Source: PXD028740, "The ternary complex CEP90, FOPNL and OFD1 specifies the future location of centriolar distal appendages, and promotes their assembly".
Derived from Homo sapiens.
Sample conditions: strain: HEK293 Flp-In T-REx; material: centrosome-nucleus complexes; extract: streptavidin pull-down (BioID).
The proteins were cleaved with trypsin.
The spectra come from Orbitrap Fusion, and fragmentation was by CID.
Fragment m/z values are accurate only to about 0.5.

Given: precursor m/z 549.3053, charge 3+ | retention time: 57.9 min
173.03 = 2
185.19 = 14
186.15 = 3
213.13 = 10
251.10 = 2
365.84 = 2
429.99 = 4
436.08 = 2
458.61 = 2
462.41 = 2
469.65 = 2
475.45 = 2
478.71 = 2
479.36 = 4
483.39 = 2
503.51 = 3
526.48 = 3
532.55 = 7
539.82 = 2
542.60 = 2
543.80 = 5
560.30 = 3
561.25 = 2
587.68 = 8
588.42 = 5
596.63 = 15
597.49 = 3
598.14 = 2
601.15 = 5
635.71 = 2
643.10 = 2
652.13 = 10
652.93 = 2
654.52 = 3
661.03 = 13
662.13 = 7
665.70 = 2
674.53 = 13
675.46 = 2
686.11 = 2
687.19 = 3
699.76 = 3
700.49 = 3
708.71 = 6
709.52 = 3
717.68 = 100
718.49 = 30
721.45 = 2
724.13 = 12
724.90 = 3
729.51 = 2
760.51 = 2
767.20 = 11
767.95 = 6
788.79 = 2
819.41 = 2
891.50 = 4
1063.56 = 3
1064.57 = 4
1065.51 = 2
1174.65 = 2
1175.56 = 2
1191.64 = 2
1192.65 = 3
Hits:
* LVLEQGDSSEILSKK [high]
Molecular formula: C71H124N18O26
Theoretical neutral mass: 1644.8934 Da
Mass error: +0.4 ppm
Intensity explained: 49%
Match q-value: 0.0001
From protein: Centrosome-associated protein 350 (CEP350, Q5VT06)
Location: 2287-2301
Protein's organism: Homo sapiens
Observed mass: 1644.894 Da
Residues whose order the peaks leave open: G6-D7, S8-E10, L12-K15
Assignments:
* 185.19 = a2+
* 213.13 = b2+
* 475.45 = y4+
* 588.42 = y5+
* 596.63 = y11++
* 652.13 = y12-H2O++ or y12-NH3++
* 661.03 = y12++
* 700.49 = y6-NH3+
* 717.68 = y13++
* 767.20 = y14++
* 891.50 = y8+
* 1063.56 = y10+
* 1191.64 = y11+